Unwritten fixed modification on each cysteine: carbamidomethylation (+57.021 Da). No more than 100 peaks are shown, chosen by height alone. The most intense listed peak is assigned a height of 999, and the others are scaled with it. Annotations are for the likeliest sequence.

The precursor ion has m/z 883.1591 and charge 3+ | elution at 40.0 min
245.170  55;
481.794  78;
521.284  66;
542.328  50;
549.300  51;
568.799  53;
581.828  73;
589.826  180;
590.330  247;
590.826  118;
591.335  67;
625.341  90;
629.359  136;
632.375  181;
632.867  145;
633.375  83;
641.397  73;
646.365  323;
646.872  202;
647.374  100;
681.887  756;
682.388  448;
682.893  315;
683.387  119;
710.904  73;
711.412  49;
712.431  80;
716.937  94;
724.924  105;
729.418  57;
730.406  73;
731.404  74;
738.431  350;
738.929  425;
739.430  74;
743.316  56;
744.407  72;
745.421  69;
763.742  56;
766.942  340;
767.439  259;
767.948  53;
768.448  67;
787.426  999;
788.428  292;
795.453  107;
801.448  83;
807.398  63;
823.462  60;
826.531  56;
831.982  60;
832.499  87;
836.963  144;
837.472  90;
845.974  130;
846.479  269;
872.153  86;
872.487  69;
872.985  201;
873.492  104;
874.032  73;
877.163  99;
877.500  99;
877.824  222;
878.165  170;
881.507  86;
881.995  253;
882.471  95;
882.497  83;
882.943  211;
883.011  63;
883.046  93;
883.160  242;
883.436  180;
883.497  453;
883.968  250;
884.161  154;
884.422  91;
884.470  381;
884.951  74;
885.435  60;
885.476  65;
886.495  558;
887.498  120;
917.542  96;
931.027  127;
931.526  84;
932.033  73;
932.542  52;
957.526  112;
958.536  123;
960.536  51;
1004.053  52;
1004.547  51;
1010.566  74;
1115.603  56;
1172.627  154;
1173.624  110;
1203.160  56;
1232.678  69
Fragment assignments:
* 629.359 = y6+
* 730.406 = y7+
* 787.426 = y8+
* 886.495 = y9+
* 957.526 = y10+
* 1115.603 = y12+
* 1172.627 = y13+
* 1004.053 = y21++
* 641.397 = b6+
* 712.431 = b7+
* 481.794 = b9++
* 589.826 = b11++
* 646.365 = b12++
* 681.887 = b13++
* 738.431 = b14++
* 766.942 = b15++
* 795.453 = b16++
* 845.974 = b17++
* 881.507 = b18++
* 931.027 = b19++
* 521.284 = y11-NH3++
* 549.300 = y12-H2O++
* 729.418 = b14-H2O++
* 836.963 = b17-H2O++
* 872.985 = b18-NH3++
* 877.163 = parent-H2O+++
* 883.160 = parent+++
* 590.330 = b11++ isotope
* 646.872 = b12++ isotope
* 647.374 = b12++ 2nd isotope
* 682.388 = b13++ isotope
* 682.893 = b13++ 2nd isotope
* 738.929 = b14++ isotope
* 739.430 = b14++ 2nd isotope
* 767.439 = b15++ isotope
* 788.428 = y8+ isotope
* 837.472 = b17-H2O++ isotope
* 873.492 = b18-NH3++ isotope
* 877.500 = parent-H2O+++ isotope
* 883.497 = parent+++ isotope
* 887.498 = y9+ isotope
* 931.526 = b19++ isotope
* 932.033 = b19++ 2nd isotope
* 932.542 = b19++ 3rd isotope
* 958.536 = y10+ isotope
* 1004.547 = y21++ isotope
* 1173.624 = y13+ isotope
Interpretation: ALKNTLAHLSEIALGGTAVGTGLNTPK
Confidence: 0.99
PTMs: none
Explained intensity: 63%
Bonds covered: 14 of 26
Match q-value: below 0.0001
Protein: Fumarate hydratase class II (fumC, A0A444W4V6)
Position in protein: 215-241
Neutral mass: 2646.455 Da
Order taken from the database: A1-L6, H8-L9, S10-E11, G22-K27

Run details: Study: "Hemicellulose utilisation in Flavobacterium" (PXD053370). Species of origin: Flavobacterium sp. F52. Sample details: material: whole cells; medium: minimal A medium with glucose. Peptides were generated by digestion with trypsin. Measured on Orbitrap Fusion.